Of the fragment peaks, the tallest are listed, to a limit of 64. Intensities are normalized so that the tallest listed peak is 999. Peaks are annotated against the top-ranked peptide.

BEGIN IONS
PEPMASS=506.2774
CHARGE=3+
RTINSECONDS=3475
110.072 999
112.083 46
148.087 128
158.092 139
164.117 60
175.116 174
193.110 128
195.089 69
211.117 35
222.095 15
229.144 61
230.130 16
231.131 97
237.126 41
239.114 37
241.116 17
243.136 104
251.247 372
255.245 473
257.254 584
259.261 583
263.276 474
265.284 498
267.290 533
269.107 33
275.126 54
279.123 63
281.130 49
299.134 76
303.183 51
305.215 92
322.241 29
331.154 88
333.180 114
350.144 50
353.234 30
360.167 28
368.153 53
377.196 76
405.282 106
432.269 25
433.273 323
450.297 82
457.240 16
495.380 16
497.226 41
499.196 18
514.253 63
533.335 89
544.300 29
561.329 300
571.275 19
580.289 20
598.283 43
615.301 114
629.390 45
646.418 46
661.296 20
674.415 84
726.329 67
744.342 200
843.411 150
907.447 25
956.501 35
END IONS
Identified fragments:
m/z 175.12: y1
m/z 377.20: y3
m/z 514.25: y4
m/z 615.30: y5
m/z 744.34: y6
m/z 843.41: y7
m/z 956.50: y8
m/z 433.27: b1
m/z 561.33: b2
m/z 674.42: b3
m/z 158.09: y1-17
m/z 360.17: y3-17
m/z 497.23: y4-17
m/z 726.33: y6-18
m/z 544.30: b2-17
m/z 405.28: a1
m/z 533.34: a2
m/z 646.42: a3
m/z 350.14: int ETH-18
m/z 368.15: int ETH
m/z 499.20: int ETHM
m/z 110.07: Imm-H
m/z 305.22: cleaved tag
Top candidate: (+304.21)-QQLVETHMAR [99%]
Chemical formula: C58[13C]7H110N18[15N]2O19S
Monoisotopic mass: 1515.8152 Da
Precursor mass error: -3.2 ppm
Matched intensity: 38%
Bond coverage: 8 of 9
Precursor neutral mass: 1515.810 Da
Residues the ladder does not order: M8-A9

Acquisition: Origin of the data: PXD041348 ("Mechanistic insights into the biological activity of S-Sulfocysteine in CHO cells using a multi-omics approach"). The sample material stems from Cricetulus griseus. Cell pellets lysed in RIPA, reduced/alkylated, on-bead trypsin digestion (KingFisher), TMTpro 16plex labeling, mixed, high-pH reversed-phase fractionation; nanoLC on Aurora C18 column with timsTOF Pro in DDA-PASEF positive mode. The sample: run type: fraction series; strain: CHO-K1 GS; material: cells; extract: tryptic peptides, high pH reversed-phase fraction; fraction: fraction 2. The protease here was trypsin. Data acquired on timsTOF Pro.